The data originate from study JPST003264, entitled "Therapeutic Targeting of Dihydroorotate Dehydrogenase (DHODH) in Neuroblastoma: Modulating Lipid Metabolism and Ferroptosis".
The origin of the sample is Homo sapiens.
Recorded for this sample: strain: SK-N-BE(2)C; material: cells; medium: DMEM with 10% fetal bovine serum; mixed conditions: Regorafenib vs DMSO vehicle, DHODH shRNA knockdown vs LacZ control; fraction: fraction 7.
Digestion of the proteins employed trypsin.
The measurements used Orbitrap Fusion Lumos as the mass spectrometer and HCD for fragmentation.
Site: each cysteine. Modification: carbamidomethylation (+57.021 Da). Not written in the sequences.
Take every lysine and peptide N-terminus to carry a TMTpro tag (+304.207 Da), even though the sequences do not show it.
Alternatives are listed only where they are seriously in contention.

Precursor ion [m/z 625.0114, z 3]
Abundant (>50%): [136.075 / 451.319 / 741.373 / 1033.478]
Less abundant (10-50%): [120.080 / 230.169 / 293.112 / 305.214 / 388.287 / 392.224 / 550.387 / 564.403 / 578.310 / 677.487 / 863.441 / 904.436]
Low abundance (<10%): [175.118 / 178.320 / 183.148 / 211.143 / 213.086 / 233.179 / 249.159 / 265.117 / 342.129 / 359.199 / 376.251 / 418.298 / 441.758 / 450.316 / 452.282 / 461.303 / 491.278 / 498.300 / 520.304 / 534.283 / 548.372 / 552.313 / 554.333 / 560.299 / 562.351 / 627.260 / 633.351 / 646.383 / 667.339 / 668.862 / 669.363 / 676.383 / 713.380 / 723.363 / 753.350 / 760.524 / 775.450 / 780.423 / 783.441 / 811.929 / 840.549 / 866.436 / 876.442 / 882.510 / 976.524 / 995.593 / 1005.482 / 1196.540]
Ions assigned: 451.319 -> y1 | 564.403 -> y2 | 677.487 -> y3 | 840.549 -> y4 | 376.251 -> b1 | 491.278 -> b2 | 578.310 -> b3 | 741.373 -> b4 | 904.436 -> b5 | 1033.478 -> b6 | 1196.540 -> b7 | 560.299 -> b3-H2O | 723.363 -> b4-H2O | 713.380 -> a4 | 876.442 -> a5 | 1005.482 -> a6 | 265.117 -> internal YE-CO | 293.112 -> internal YE | 136.075 -> Imm-Y | 305.214 -> cleaved tag
Peptide: ADSYYEYLLK
How sure: very high
Calculated mass: 1872.0166 Da | Error: -2.3 ppm | Explained intensity: 62% | Bond coverage: 9 of 9 | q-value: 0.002 | Protein's organism: Homo sapiens | Residues the ladder does not order: none